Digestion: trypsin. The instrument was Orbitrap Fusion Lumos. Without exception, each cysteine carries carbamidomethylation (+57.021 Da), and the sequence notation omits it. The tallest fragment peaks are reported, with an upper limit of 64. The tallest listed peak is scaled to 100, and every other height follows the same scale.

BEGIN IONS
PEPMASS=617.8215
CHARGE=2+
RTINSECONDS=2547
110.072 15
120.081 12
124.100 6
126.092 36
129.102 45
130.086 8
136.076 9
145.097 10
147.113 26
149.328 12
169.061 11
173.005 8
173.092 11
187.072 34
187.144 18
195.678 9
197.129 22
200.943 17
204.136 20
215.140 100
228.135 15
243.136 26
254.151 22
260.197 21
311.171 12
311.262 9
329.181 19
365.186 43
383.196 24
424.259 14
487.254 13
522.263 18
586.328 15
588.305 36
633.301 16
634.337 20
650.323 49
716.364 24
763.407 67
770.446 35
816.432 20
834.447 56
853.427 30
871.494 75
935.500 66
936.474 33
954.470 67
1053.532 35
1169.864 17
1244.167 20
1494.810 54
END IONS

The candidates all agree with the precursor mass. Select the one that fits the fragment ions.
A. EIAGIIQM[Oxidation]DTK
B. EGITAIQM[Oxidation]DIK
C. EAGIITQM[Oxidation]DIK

B fits best. A count of matched b and y ions gives 2 for A, 8 for B and 4 for C.

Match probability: 99%
Fragment assignments:
* 871.494 = y8-CH4SO
* 763.407 = y6
* 935.500 = y8
* 834.447 = y7
* 650.323 = y5
* 129.102 = y1-H2O
* 770.446 = y7-CH4SO
* 187.072 = b2
* 147.113 = y1
* 383.196 = b4-H2O
* 260.197 = y2
* 816.432 = y7-H2O
* 522.263 = y4
* 633.301 = y5-NH3
* 169.061 = b2-H2O
* 130.086 = y1-NH3